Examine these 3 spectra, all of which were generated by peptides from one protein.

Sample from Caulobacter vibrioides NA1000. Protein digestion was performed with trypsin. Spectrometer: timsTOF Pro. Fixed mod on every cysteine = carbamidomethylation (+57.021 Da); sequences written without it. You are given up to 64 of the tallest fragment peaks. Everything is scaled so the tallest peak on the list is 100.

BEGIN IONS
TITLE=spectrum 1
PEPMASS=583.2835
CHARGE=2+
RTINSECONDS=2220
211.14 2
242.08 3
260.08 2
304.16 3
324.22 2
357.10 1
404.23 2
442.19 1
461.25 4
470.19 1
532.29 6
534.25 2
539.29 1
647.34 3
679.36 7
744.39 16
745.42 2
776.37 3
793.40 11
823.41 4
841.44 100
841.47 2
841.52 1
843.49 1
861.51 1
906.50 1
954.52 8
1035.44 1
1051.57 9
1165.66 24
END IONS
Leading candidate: GSDLNFAGWAK
Est. probability: 0.99
Runners-up: none
Labelled peaks: 404.23 is y3; 461.25 is y4; 532.29 is y5; 679.36 is y6; 793.40 is y7; 906.50 is y8; 776.37 is y7-NH3; 242.08 is b3-H2O; 470.19 is b5-NH3

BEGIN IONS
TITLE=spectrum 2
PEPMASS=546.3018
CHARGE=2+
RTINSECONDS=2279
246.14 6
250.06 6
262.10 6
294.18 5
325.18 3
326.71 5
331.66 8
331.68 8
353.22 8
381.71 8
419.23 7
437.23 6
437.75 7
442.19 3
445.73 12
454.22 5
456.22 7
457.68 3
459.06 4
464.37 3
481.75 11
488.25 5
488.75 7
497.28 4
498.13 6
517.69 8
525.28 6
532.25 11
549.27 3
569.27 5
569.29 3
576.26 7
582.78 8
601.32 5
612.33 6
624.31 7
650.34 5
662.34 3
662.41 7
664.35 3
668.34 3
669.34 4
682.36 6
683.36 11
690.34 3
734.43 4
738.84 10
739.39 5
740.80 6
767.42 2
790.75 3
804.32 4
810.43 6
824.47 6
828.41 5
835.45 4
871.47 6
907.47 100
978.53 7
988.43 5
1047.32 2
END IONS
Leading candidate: IAPQLWHVGA
Est. probability: 0.99
Runners-up: none
Labelled peaks: 246.14 is y3; 569.29 is y5; 682.36 is y6; 810.43 is y7; 907.47 is y8; 978.53 is y9; 445.73 is y8-NH3^2; 437.23 is int. LWH; 525.28 is int. PQLW; 662.34 is int. PQLWH

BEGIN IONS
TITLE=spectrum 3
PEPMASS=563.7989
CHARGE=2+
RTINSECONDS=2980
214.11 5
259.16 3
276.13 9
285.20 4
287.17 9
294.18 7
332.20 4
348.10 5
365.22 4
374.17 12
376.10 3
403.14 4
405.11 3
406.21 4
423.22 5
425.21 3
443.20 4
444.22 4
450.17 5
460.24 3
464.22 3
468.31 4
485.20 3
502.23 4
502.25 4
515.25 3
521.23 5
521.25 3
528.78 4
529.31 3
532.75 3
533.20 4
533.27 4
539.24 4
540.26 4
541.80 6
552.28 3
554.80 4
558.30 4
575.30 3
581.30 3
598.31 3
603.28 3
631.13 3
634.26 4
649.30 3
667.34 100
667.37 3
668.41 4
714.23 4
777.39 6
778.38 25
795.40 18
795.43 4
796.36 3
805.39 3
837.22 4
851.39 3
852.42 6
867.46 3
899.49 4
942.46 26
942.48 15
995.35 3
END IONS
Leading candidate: ALFQPFEFK
Est. probability: 0.99
Runners-up: none
Labelled peaks: 294.18 is y2; 423.22 is y3; 667.34 is y5; 795.40 is y6; 942.48 is y7; 332.20 is b3; 552.28 is y4-H2O; 777.39 is y6-H2O; 778.38 is y6-NH3; 554.80 is p-H2O^2; 276.13 is int. FQ; 374.17 is int. PFE; 502.23 is int. QPFE

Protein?
Old yellow enzyme (OYE)-family NADH:flavin oxidoreductase (CCNA_02213, A0A0H3C8H7).

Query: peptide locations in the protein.
ALFQPFEFK (5-13), IAPQLWHVGA (99-108), GSDLNFAGWAK (269-279).

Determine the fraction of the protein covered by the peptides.
Coverage by residue: 30 of 363 (8%).